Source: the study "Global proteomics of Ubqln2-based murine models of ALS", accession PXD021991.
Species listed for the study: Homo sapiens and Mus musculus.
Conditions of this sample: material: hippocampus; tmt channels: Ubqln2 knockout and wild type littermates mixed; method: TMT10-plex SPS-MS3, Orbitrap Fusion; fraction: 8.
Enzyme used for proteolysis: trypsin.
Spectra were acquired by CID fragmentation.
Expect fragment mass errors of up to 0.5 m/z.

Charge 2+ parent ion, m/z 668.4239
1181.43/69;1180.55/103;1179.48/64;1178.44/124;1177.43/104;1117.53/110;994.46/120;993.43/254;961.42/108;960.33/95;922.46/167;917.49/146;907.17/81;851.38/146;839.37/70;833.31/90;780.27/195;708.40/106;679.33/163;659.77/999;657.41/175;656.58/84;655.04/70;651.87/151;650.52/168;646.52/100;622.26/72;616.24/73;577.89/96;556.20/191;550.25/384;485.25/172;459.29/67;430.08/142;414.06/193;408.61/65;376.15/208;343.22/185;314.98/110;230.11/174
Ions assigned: y1 +K[TMT6plex] = 376.15, y3 +FV = 622.26, y4 +G = 679.33, y5 +T = 780.27, y6 +A = 851.38, y7 +A = 922.46, y8 +A = 993.43, b1 +[TMT6plex]-I = 343.22, b2 +A = 414.06, b3 +A = 485.25, b4 +A = 556.20, b5 +T = 657.41, b8 +GFV = 960.33, y6-18 or a7 = 833.31, prec-18^2+ = 659.77, y8 13C = 994.46
Suggested sequence: [TMT6plex]-IAAATGFVK[TMT6plex], probability 0.99
Elemental formula: C57[13C]8H108N12[15N]2O15; Calculated monoisotopic mass: 1334.8328 Da; Precursor mass error: +0.4 ppm; Bond coverage: 7 of 8; Neutral mass: 1334.833 Da; Residues the ladder does not order: F7-V8